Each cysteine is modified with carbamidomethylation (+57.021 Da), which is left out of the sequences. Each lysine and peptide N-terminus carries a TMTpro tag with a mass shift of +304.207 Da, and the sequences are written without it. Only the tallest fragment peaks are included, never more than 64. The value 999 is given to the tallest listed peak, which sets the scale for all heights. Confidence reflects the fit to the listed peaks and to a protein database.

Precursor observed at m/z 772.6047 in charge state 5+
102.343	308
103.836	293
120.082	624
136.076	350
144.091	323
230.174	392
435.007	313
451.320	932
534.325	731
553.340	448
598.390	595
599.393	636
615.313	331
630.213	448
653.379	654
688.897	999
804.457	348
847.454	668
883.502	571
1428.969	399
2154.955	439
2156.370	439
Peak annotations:
451.320	y1
553.340	y8²⁺
653.379	y10²⁺
688.897	y11²⁺
883.502	y14²⁺
534.325	b3
847.454	b6
120.082	Imm-F
136.076	Imm-Y
Top candidate: SAAPESPGYQWLSDGSGVFEIAEASGVRPGTK
Confidence: 60%
Competing matches: something unlisted, 40%
Observed mass: 3857.987 Da

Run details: The specimen is from Mus musculus. Sample conditions: material: medial prefrontal cortex. Protein cleavage by trypsin. Data acquired on Orbitrap Fusion Lumos.